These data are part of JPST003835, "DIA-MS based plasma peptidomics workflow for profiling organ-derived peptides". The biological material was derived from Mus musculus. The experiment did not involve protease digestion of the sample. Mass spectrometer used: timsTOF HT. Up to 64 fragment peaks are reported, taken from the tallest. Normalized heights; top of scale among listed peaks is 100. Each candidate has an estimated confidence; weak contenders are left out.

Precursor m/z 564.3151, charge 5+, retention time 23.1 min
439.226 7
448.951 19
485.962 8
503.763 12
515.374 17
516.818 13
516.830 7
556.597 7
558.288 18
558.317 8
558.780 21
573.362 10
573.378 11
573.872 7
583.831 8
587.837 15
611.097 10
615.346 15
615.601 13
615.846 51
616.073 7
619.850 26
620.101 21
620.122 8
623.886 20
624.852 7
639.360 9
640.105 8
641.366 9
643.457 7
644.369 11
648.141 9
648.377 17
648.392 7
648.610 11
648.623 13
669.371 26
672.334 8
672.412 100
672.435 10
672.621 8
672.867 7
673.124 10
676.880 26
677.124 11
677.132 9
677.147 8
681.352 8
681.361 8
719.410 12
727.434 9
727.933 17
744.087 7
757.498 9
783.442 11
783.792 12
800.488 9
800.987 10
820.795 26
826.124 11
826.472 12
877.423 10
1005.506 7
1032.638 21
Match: (+42.01)-ADIQTERAYQKQPTIFQNKKRVL, probability 90%
Formula: C125H205N37O37; Calculated mass: 2816.5297 Da; Precursor error: +3.3 ppm; Matched intensity: 32%; Measured neutral mass: 2816.539 Da; Order not shown by the fragments: A1-I3, T5-Q10, K11-Q12, F16-Q17, K20-L23
Annotated peaks:
y4	515.374
y5 +K	643.457
y6 +N	757.498
y8 +FQ	1032.638
y8²⁺	516.818
y9²⁺ +I	573.362
y10²⁺ +T	623.886
y11²⁺ +P	672.412
y13²⁺ +KQ	800.488
y19³⁺	783.442
y20³⁺ +Q	826.124
b14³⁺	558.288
y12-H2O²⁺	727.434
y12-NH3²⁺	727.933
y13²⁺ 13C	800.987